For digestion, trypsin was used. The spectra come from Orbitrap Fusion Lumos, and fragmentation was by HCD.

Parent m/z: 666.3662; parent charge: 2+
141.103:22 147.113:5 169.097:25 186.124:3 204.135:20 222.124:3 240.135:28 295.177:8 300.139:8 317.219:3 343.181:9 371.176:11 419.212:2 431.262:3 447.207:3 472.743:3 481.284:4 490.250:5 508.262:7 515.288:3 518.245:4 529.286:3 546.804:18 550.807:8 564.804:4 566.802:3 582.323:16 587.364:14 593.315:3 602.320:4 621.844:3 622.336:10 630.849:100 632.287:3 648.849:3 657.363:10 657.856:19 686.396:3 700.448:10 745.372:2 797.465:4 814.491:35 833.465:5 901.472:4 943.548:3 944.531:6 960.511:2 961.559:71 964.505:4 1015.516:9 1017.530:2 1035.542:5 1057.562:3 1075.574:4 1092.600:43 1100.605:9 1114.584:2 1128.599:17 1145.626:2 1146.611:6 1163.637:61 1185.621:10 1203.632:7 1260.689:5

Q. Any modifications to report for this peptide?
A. None to report.

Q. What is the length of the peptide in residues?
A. 12 residues.

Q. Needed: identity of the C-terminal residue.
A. Lysine (K).

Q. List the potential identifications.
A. APAMFNIRNIGK (confidence 0.99)

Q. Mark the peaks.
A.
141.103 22 a2
147.113 5 y1
169.097 25 b2
186.124 3 y2-H2O
204.135 20 y2
222.124 3 b3-H2O
240.135 28 b3
295.177 8 ?
300.139 8 internal PAM
317.219 3 y3
343.181 9 a4
371.176 11 b4
419.212 2 ?
431.262 3 y4
447.207 3 internal PAMF
472.743 3 ?
481.284 4 y8^2
490.250 5 a5
508.262 7 b9^2
515.288 3 ?
518.245 4 b5
529.286 3 ?
546.804 18 y9^2
550.807 8 ?
564.804 4 b10^2
566.802 3 ?
582.323 16 y10^2
587.364 14 y5
593.315 3 b11^2
602.320 4 ?
621.844 3 ?
622.336 10 y11-NH3^2
630.849 100 y11^2
632.287 3 b6
648.849 3 ?
657.363 10 prec-H2O^2
657.856 19 prec-NH3^2
686.396 3 ?
700.448 10 y6
745.372 2 b7
797.465 4 y7-NH3
814.491 35 y7
833.465 5 ?
901.472 4 b8
943.548 3 ?
944.531 6 y8-NH3
960.511 2 ?
961.559 71 y8
964.505 4 ?
1015.516 9 b9
1017.530 2 ?
1035.542 5 ?
1057.562 3 ?
1075.574 4 y9-NH3
1092.600 43 y9
1100.605 9 a10
1114.584 2 ?
1128.599 17 b10
1145.626 2 ?
1146.611 6 y10-NH3
1163.637 61 y10
1185.621 10 b11
1203.632 7 ?
1260.689 5 y11

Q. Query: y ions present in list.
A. y1, y2, y3, y4, y5, y6, y7, y8, y9, y10 and y11.